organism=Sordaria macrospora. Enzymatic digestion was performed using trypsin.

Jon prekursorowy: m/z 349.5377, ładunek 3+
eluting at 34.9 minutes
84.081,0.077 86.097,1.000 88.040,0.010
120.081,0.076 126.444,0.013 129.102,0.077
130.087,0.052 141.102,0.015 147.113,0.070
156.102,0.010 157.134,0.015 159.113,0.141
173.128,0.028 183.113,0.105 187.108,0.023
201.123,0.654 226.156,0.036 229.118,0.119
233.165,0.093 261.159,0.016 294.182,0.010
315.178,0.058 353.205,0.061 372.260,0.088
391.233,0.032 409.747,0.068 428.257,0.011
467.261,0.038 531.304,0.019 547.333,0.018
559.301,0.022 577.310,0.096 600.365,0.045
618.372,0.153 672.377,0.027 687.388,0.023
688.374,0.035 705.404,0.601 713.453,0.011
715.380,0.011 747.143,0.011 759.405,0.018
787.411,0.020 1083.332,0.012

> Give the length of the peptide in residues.
Peptide length = 9 residues.

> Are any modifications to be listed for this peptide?
Modifications to report: none.

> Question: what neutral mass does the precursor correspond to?
1045.591 Da, calculated as (m/z − 1.00728) × 3.

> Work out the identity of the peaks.
147.113	y1
294.182	y2
391.233	y3
547.333	y4
618.372	y5
705.404	y6
353.205	y6++
409.747	y7++
467.261	y8++
229.118	b2
129.102	y1-H2O
130.087	y1-NH3
687.388	y6-H2O
688.374	y6-NH3
201.123	a2
315.178	SAR internal
84.081	K-NH3 immonium
86.097	L/I immonium
88.040	D immonium
120.081	F immonium

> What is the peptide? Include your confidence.
LDLSARPFK
Reliability: very high

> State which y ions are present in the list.
y1, y2, y3, y4, y5, y6, y7 and y8.

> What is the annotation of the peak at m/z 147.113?
The ion y1 gives the peak at m/z 147.113; it corresponds to the last residue (K), charge 1+.

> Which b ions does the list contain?
b2.

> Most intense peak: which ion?
m/z 86.097, ion L/I immonium, the immonium ion of leucine or isoleucine.